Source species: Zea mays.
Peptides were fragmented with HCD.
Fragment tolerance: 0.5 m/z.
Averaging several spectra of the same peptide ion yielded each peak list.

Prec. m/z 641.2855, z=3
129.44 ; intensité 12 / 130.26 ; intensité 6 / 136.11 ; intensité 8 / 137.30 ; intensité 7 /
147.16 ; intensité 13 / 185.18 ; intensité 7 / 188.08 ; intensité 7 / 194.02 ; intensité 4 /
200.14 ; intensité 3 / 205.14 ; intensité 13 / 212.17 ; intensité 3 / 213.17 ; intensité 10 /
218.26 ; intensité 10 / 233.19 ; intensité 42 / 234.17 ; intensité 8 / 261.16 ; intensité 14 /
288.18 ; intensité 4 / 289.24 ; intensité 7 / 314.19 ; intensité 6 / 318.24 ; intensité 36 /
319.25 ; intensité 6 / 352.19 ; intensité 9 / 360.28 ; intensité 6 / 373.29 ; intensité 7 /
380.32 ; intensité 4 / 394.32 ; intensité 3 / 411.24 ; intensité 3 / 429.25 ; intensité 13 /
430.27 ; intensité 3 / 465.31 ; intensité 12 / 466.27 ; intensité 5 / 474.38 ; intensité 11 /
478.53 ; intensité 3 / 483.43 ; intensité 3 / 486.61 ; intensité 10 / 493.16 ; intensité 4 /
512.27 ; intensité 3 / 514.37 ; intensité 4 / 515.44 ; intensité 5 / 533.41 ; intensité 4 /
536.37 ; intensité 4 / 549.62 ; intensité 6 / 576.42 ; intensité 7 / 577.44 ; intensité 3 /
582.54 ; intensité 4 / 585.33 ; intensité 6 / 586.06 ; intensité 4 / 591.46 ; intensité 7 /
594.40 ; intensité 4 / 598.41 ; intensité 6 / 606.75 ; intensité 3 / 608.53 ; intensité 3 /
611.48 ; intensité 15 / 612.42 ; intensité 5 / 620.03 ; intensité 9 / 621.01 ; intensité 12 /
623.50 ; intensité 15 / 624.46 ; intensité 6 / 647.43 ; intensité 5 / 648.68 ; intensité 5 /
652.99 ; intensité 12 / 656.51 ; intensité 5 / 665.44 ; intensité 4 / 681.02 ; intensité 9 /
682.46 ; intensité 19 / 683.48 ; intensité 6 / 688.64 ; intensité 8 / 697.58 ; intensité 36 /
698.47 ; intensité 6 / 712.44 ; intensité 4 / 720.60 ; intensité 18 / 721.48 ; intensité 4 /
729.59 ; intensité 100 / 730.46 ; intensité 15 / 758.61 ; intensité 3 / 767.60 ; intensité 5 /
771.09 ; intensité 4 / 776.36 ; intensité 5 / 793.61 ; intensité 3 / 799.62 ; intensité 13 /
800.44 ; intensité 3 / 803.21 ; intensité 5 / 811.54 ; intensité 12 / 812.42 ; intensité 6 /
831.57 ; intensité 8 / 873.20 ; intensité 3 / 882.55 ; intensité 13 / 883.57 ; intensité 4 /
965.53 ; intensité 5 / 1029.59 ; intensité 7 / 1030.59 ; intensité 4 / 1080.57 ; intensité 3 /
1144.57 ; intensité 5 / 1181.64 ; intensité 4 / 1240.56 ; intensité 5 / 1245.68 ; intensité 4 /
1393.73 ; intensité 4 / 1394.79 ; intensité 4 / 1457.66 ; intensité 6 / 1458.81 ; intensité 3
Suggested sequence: LFGM(ox)PDTDM(ox)AEAHNAAAK
Match confidence: near certain
Modifications: oxidation on M4 and oxidation on M9
Marked peaks: 147.16 y1, 218.26 y2, 233.19 a2, 261.16 b2, 289.24 y3, 318.24 b3, 360.28 y4, 465.31 b4, 466.27 b4 13C, 474.38 y5, 486.61 y14+++, 515.44 y10++, 594.40 y6-NH3, 611.48 y6, 612.42 y6 13C, 621.01 b11++, 623.50 y12++, 656.51 b12++, 665.44 y7-NH3, 681.02 y13++, 682.46 y7, 683.48 y7 13C, 720.60 y14-H2O++, 729.59 y14++, 811.54 y8, 812.42 y8 13C, 831.57 y16++, 882.55 y9, 883.57 y9 13C, 1029.59 y10, 1030.59 y10 13C, 1144.57 y11, 1240.56 b11, 1245.68 y12, 1457.66 y14, 1458.81 y14 13C